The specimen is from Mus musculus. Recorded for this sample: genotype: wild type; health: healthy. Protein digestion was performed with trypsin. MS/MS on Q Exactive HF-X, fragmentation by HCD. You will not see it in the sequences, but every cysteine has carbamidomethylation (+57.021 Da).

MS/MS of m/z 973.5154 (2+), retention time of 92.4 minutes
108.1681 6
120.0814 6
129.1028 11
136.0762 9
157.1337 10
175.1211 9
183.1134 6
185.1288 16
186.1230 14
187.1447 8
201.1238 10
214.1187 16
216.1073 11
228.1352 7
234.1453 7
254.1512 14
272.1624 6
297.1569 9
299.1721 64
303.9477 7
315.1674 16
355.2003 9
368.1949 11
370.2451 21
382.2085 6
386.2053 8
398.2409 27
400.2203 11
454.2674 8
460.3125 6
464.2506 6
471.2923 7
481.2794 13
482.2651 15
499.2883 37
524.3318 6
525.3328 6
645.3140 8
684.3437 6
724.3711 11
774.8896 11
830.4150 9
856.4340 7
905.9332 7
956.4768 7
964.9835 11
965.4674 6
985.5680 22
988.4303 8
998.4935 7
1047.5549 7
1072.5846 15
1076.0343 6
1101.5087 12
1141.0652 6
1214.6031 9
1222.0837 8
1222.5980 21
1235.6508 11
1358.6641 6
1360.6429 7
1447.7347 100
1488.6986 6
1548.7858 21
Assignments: y2 +SK (234.1453), y4 +LL (460.3125), y10 (1072.5846), y11 +Y (1235.6508), y13 +PD (1447.7347), y13^2+ (724.3711), y14 +T (1548.7858), y14^2+ (774.8896), b2 +AL (185.1288), b3 +N (299.1721), b4 +V (398.2409), b5 +T (499.2883), y1-18 (129.1028), b5-18 (481.2794), b5-17 (482.2651), a2 (157.1337), a4 (370.2451), a5 (471.2923), internal VT-18 (183.1134), internal NV-28 (186.1230), internal VT (201.1238), internal NV (214.1187), internal LN (228.1352), internal NVT-18 (297.1569), internal NVT (315.1674), Imm-Y (136.0762)
Match: ALNVTPDYSPEAEVLLSK
Estimated confidence: 0.99
Other contenders: none found
Mods: none; Chemical formula: C87H140N20O30; Theoretical neutral mass: 1945.0044 Da; Matched intensity: 60%; Cleavages seen: 8 of 17; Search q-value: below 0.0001; Protein's organism: Mus musculus; Observed mass: 1945.016 Da